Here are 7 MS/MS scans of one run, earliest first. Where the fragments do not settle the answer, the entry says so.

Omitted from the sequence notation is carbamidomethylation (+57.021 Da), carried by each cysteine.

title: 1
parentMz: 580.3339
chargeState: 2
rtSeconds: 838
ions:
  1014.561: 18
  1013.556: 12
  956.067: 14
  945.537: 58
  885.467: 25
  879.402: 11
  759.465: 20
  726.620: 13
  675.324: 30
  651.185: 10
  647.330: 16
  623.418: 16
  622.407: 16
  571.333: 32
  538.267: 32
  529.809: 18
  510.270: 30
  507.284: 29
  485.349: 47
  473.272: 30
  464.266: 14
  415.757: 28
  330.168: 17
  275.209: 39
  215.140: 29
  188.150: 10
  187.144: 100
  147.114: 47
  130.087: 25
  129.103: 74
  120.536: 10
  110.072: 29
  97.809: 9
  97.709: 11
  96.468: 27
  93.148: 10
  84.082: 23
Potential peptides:
  TLDAHHPIKK - secure
Explained peaks: {"y1": 147.114, "y2": 275.209, "y4": 485.349, "y5": 622.407, "y6": 759.465, "y7++": 415.757, "y8": 945.537, "y8++": 473.272, "y9++": 529.809, "b2": 215.140, "b3": 330.168, "b5": 538.267, "b6": 675.324, "b8": 885.467, "b9": 1013.556, "b9++": 507.284, "y1-H2O": 129.103, "y1-NH3": 130.087, "y8-H2O++": 464.266, "a2": 187.144, "a5": 510.270, "a6": 647.330, "p-H2O++": 571.333, "immonium K-NH3": 84.082, "immonium H": 110.072}

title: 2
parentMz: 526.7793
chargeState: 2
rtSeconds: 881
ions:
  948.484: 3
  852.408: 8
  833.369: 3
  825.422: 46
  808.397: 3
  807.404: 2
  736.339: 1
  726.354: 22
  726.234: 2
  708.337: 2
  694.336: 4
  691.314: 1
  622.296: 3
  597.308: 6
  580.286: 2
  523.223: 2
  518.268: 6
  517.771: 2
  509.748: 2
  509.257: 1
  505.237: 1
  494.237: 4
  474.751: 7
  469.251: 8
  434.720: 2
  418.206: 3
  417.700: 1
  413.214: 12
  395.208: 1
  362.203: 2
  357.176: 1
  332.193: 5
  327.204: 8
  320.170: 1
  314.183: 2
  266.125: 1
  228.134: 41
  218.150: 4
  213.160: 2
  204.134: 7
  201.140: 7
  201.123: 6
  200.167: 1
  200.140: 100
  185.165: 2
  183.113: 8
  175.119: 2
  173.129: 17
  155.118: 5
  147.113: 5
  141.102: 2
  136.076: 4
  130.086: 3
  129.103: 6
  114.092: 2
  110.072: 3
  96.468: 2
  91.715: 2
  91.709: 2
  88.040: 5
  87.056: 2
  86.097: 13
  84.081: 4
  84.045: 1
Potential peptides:
  NIVEQHQGK - secure
Explained peaks: {"y1": 147.113, "y2": 204.134, "y3": 332.193, "y4": 469.251, "y5": 597.308, "y6": 726.354, "y7": 825.422, "y7++": 413.214, "b2": 228.134, "b3": 327.204, "y1-H2O": 129.103, "y1-NH3": 130.086, "y3-H2O": 314.183, "y5-NH3": 580.286, "y6-H2O": 708.337, "y7-H2O": 807.404, "y7-NH3": 808.397, "a1": 87.056, "a2": 200.140, "p-H2O++": 517.771, "p-NH3++": 518.268, "internal-IV-CO": 185.165, "internal-IV": 213.160, "internal-QH": 266.125, "internal-VEQ": 357.176, "internal-VEQH": 494.237, "internal-EQHQ": 523.223, "immonium E-H2O": 84.045, "immonium K-NH3": 84.081, "immonium L/I": 86.097, "immonium H": 110.072}

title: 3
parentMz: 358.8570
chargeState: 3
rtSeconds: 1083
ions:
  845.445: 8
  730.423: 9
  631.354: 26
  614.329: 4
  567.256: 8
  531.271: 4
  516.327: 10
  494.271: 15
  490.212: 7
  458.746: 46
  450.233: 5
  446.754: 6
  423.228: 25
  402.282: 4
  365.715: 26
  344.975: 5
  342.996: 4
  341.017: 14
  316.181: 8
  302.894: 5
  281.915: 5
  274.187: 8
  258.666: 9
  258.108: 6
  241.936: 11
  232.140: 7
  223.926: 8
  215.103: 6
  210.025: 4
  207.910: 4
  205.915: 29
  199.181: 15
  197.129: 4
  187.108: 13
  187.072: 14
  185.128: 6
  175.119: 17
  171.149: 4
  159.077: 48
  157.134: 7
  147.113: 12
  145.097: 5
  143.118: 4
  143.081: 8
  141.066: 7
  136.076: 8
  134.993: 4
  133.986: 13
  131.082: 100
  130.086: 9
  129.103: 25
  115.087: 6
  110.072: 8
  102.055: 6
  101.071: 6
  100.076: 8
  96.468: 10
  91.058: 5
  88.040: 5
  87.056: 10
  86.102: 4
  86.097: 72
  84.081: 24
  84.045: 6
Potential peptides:
  SAADVDNKVR - secure
Explained peaks: {"y1": 175.119, "y2": 274.187, "y3": 402.282, "y4": 516.327, "y4++": 258.666, "y5": 631.354, "y5++": 316.181, "y6": 730.423, "y6++": 365.715, "y7": 845.445, "y7++": 423.228, "y8++": 458.746, "b2": 159.077, "y5-NH3": 614.329, "y8-NH3++": 450.233, "b2-H2O": 141.066, "a2": 131.082, "internal-AA-CO": 115.087, "internal-AA": 143.081, "internal-AD": 187.072, "internal-DV-CO": 187.108, "internal-DV": 215.103, "internal-AAD": 258.108, "immonium K-NH3": 84.081, "immonium N": 87.056, "immonium D": 88.040}

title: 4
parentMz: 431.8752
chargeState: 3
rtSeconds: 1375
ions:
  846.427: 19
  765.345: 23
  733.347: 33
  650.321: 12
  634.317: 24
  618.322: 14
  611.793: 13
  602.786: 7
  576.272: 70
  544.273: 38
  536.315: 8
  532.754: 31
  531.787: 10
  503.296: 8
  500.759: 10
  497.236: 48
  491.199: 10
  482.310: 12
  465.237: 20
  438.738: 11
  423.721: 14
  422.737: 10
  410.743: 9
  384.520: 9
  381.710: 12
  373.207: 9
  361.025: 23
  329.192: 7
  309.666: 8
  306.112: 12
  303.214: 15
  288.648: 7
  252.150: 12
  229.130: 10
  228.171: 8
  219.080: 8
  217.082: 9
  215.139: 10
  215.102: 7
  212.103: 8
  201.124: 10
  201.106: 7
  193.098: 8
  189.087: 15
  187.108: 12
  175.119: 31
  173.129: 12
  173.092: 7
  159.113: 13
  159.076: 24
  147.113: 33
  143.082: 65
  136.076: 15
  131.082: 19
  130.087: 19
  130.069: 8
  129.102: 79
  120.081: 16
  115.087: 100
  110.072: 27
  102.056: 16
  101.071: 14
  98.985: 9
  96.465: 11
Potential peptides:
  AASAM(+15.99)IDDAEKR - secure
Explained peaks: {"y1": 175.119, "y2": 303.214, "y4": 503.296, "y4++": 252.150, "y5": 618.322, "y5++": 309.666, "y6": 733.347, "y7": 846.427, "y7++": 423.721, "y8++": 497.236, "y9++": 532.754, "y10++": 576.272, "y10+++": 384.520, "y11++": 611.793, "b2": 143.082, "y8-CH4SO++": 465.237, "y9-CH4SO++": 500.759, "y10-CH4SO++": 544.273, "y11-H2O++": 602.786, "b3-H2O": 212.103, "a2": 115.087, "internal-AS-CO": 131.082, "internal-AS": 159.076, "internal-AM(+15.99)": 219.080, "internal-SAM(+15.99)": 306.112, "immonium E": 102.056}

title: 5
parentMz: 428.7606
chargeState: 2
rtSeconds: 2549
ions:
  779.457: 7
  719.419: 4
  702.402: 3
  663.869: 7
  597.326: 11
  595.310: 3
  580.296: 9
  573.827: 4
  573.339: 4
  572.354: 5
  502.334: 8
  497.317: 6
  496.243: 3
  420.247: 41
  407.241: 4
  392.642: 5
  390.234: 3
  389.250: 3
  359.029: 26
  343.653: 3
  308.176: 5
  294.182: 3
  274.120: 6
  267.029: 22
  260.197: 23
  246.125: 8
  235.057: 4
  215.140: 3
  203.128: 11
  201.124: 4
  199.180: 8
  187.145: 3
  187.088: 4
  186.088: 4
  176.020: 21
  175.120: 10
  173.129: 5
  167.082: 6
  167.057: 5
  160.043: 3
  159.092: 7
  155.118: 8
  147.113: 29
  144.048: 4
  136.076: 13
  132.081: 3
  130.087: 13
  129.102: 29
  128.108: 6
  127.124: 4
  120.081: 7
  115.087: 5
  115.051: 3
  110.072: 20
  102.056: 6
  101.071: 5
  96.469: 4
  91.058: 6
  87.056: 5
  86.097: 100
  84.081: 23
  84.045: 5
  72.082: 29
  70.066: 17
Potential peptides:
  KPIEEIK - outside chance
Explained peaks: {"y1": 147.113, "y2": 260.197, "b5": 597.326, "y1-H2O": 129.102, "y1-NH3": 130.087, "b5-NH3": 580.296, "p-NH3++": 420.247, "immonium P": 70.066, "immonium E-H2O": 84.045, "immonium K-NH3": 84.081, "immonium L/I": 86.097, "immonium E": 102.056}

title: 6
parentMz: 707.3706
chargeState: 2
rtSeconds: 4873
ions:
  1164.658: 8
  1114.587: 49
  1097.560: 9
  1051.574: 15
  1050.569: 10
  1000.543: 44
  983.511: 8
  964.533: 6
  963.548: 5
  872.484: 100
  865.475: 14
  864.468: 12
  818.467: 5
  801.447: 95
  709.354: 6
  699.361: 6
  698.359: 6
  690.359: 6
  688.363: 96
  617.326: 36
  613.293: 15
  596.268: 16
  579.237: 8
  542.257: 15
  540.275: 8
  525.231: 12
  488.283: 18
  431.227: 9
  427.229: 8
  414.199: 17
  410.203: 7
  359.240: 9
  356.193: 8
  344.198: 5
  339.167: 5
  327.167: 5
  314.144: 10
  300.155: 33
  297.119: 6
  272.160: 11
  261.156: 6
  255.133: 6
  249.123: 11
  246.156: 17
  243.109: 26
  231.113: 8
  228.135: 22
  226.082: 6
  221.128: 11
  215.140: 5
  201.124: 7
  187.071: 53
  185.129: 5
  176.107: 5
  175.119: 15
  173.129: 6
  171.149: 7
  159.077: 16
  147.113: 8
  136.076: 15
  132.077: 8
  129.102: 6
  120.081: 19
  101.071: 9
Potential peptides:
  DALNQALAEEIAR - secure
Explained peaks: {"y1": 175.119, "y2": 246.156, "y3": 359.240, "y4": 488.283, "y5": 617.326, "y6": 688.363, "y7": 801.447, "y8": 872.484, "y9": 1000.543, "y10": 1114.587, "b2": 187.071, "b3": 300.155, "b4": 414.199, "b5": 542.257, "b6": 613.293, "y9-NH3": 983.511, "y10-NH3": 1097.560, "b5-NH3": 525.231, "b6-NH3": 596.268, "b7-NH3": 709.354, "a2": 159.077, "a3": 272.160, "p-H2O++": 698.359, "internal-AL": 185.129, "internal-LN": 228.135, "internal-NQ": 243.109, "internal-NQA": 314.144, "internal-LNQ": 356.193, "internal-ALNQ": 427.229, "immonium Q": 101.071}

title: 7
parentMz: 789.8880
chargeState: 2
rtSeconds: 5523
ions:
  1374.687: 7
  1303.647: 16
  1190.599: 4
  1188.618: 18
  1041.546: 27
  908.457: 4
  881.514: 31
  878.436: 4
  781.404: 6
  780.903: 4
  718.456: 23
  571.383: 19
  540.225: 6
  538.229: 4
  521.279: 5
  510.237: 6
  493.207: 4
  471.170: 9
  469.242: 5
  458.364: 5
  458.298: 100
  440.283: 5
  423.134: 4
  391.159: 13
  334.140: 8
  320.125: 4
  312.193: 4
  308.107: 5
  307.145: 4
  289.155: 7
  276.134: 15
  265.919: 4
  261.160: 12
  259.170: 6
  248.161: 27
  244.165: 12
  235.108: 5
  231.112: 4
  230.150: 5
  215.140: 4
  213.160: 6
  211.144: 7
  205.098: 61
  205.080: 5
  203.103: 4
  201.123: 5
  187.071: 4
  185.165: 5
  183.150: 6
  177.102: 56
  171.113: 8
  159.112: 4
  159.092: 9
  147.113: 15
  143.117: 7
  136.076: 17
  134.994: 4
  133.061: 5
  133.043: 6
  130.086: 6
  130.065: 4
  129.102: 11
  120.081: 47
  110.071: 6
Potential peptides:
  GFADFCYFLPITK - secure
Explained peaks: {"y1": 147.113, "y2": 248.161, "y4": 458.298, "y5": 571.383, "y6": 718.456, "y7": 881.514, "y8": 1041.546, "y8++": 521.279, "y9": 1188.618, "y10": 1303.647, "y11": 1374.687, "b2": 205.098, "b3": 276.134, "b4": 391.159, "b5": 538.229, "y1-H2O": 129.102, "y1-NH3": 130.086, "y2-H2O": 230.150, "y4-H2O": 440.283, "a2": 177.102, "a5": 510.237, "internal-LP-CO": 183.150, "internal-AD": 187.071, "internal-LP": 211.144, "internal-IT": 215.140, "internal-FL": 261.160, "internal-FC": 308.107, "internal-PIT": 312.193, "internal-FAD": 334.140, "internal-DFC": 423.134, "internal-FCY": 471.170, "immonium F": 120.081, "immonium C(cam)": 133.043, "immonium Y": 136.076}

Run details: Organisms in this study: Caenorhabditis briggsae and Pristionchus pacificus. The digestion used trypsin. The instrument was Q Exactive Plus, and the fragmentation method was HCD.